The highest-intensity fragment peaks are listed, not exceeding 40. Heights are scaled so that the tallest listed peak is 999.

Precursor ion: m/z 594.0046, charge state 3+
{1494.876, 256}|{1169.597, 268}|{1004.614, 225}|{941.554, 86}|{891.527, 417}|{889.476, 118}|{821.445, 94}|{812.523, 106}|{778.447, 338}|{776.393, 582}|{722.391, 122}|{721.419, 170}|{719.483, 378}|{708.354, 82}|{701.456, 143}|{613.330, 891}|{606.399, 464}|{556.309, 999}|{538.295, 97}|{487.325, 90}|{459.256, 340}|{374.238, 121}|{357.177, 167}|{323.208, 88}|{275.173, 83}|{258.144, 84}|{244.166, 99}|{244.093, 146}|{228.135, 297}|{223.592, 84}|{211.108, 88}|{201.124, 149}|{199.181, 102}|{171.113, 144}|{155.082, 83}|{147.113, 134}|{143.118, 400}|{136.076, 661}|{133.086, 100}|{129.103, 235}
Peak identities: 147.113 y(1)+ +K, 459.256 y(5)+, 556.309 y(6)+ +P, 613.330 y(7)+ +G, 776.393 y(8)+ +Y, 889.476 y(9)+ +L, 1494.876 y(15)+, 171.113 b(2)+ +GI, 778.447 b(8)+, 891.527 b(9)+ +L, 1004.614 b(10)+ +L, 129.103 y(1)-H2O+, 538.295 y(6)-H2O+, 143.118 a(2)+, 258.144 a(3)+, 155.082 int(GP), 323.208 int(PPK), 606.399 int(PPKGIL), 136.076 immonium Y
Proposed peptide: GIDPPKGILLYGPPGTGK
ID confidence: 99%
Monoisotopic mass: 1778.9931 Da
Explained intensity: 69%
Measured neutral mass: 1778.992 Da
Peptide ends: one end was not made by the enzyme

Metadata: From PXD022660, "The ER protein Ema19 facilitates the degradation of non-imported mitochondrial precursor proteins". Species listed for the study: Chlamydomonas reinhardtii and Saccharomyces cerevisiae. Experimental condition: material: cell lysate; medium: full medium with 2% glucose; extract: GFP-Trap co-immunoprecipitation, on-bead tryptic digest. The protease here was trypsin. For these measurements the instrument was Q Exactive HF. Charge deconvolution was applied to those fragments whose charge was readable.